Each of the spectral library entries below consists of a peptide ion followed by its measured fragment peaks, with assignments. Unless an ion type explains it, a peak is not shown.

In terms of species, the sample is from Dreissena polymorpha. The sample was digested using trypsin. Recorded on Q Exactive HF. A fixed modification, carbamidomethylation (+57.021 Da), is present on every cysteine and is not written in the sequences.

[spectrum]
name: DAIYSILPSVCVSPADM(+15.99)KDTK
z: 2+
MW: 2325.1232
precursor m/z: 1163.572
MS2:
- 187.071 (90) = b(2)
- 248.160 (90) = y(2)
- 251.102 (73) = internal YS
- 272.160 (82) = a(3)
- 300.155 (636) = b(3)
- 346.176 (228) = internal IYS-18
- 364.187 (95) = internal IYS
- 463.219 (216) = b(4)
- 532.240 (529) = b(5)-18
- 550.251 (299) = b(5)
- 638.319 (235) = y(5)
- 645.324 (531) = b(6)-18
- 663.336 (171) = b(6)
- 775.864 (101) = y(14)^2
- 776.372 (125) = y(14)^2 isotope
- 857.437 (191) = y(8)-64
- 921.436 (303) = y(8)
- 944.471 (156) = y(9)-64
- 1008.467 (247) = y(9)
- 1107.542 (80) = y(10)
- 1203.563 (129) = y(11)-64
- 1267.568 (161) = y(11)
- 1389.668 (82) = y(13)-64
- 1453.675 (76) = y(13)
- 1486.722 (885) = y(14)-64
- 1532.712 (117) = y(14)-18
- 1550.720 (999) = y(14)
- 1599.808 (161) = y(15)-64
- 1663.805 (199) = y(15)
Estimated confidence: 99%

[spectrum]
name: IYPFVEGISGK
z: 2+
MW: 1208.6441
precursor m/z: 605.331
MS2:
- 84.081 (90) = imm(K-17)
- 86.097 (999) = imm(L/I)
- 120.081 (75) = imm(F)
- 129.102 (140) = y(1)-18
- 130.086 (48) = y(1)-17
- 136.076 (469) = imm(Y)
- 147.113 (74) = y(1)
- 171.113 (64) = internal GI
- 204.134 (131) = y(2)
- 217.134 (249) = internal PF-28
- 245.128 (213) = internal PF
- 249.160 (315) = a(2)
- 277.156 (50) = b(2)
- 291.166 (123) = y(3)
- 344.198 (52) = internal PFV
- 461.272 (142) = y(5)
- 467.256 (126) = y(9)^2
- 473.240 (35) = internal PFVE
- 530.260 (56) = internal PFVEG
- 572.302 (36) = y(6)-18
- 590.315 (123) = y(6)
- 689.383 (227) = y(7)
- 836.450 (179) = y(8)
- 933.505 (161) = y(9)
Estimated confidence: 99%

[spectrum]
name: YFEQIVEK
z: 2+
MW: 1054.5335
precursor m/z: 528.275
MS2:
- 84.045 (65) = imm(E-18)
- 84.081 (126) = imm(K-17)
- 86.097 (430) = imm(L/I)
- 101.071 (24) = imm(Q)
- 102.055 (62) = imm(E)
- 120.081 (398) = imm(F)
- 129.102 (200) = y(1)-18
- 130.086 (79) = y(1)-17
- 136.076 (999) = imm(Y)
- 147.113 (170) = y(1)
- 258.110 (75) = internal EQ
- 258.142 (81) = y(2)-18
- 276.156 (65) = y(2)
- 283.144 (347) = a(2)
- 311.139 (51) = b(2)
- 353.181 (66) = internal EQI-18
- 371.192 (57) = internal EQI
- 375.224 (119) = y(3)
- 405.174 (52) = internal FEQ
- 470.261 (23) = internal EQIV
- 488.308 (55) = y(4)
- 616.364 (56) = y(5)
- 745.410 (165) = y(6)
- 892.478 (90) = y(7)
Estimated confidence: 99%

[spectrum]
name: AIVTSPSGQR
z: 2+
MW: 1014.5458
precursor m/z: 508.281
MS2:
- 72.081 (414) = imm(V)
- 74.061 (23) = imm(T)
- 86.097 (512) = imm(L/I)
- 157.134 (999) = a(2)
- 173.129 (92) = internal VT-28
- 175.119 (127) = y(1)
- 183.113 (66) = internal VT-18
- 185.092 (25) = internal SP
- 185.129 (800) = b(2)
- 201.124 (124) = internal VT
- 272.646 (104) = y(5)^2
- 284.196 (109) = b(3)
- 307.156 (115) = y(6)-18^2
- 316.162 (23) = y(6)^2
- 447.231 (63) = y(4)
- 527.259 (98) = y(5)-17
- 544.284 (508) = y(5)
- 631.317 (445) = y(6)
- 732.364 (686) = y(7)
- 813.422 (27) = y(8)-18
- 831.434 (471) = y(8)
Estimated confidence: 99%

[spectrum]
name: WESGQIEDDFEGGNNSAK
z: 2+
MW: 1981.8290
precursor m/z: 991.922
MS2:
- 147.113 (230) = y(1)
- 159.092 (649) = imm(W)
- 201.124 (244) = y(2)-17
- 273.120 (754) = internal SGQ
- 305.183 (228) = y(3)
- 316.129 (733) = b(2)
- 590.281 (157) = y(6)
- 647.310 (772) = y(7)
- 776.351 (173) = y(8)
- 923.418 (497) = y(9)
- 1038.441 (261) = y(10)
- 1136.450 (195) = y(11)-17
- 1153.473 (654) = y(11)
- 1264.506 (282) = y(12)-18
- 1282.516 (999) = y(12)
- 1395.601 (651) = y(13)
- 1580.700 (166) = y(15)
- 1667.728 (204) = y(16)
Estimated confidence: 99%

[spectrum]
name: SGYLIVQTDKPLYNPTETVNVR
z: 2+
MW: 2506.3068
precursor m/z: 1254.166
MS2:
- 175.119 (107) = y(1)
- 228.134 (55) = internal VQ
- 308.124 (517) = b(3)
- 388.230 (53) = y(3)
- 393.216 (127) = a(4)
- 421.208 (544) = b(4)
- 506.299 (98) = a(5)
- 516.283 (53) = b(5)-18
- 534.294 (328) = b(5)
- 588.346 (91) = y(5)
- 633.362 (115) = b(6)
- 987.524 (66) = y(17)^2
- 1044.068 (51) = y(18)^2
- 1245.163 (73) = precursor-18^2
- 1402.752 (999) = y(12)
- 1530.846 (303) = y(13)
- 1645.878 (166) = y(14)
- 1746.922 (269) = y(15)
- 1856.970 (67) = y(16)-18
- 1857.967 (107) = y(16)-17
- 1874.984 (241) = y(16)
- 1974.038 (263) = y(17)
- 2087.116 (62) = y(18)
Estimated confidence: 95%
Alternatives: SGYLIVQTDKPLYNPTQTVNVR isolated at M+1: 5%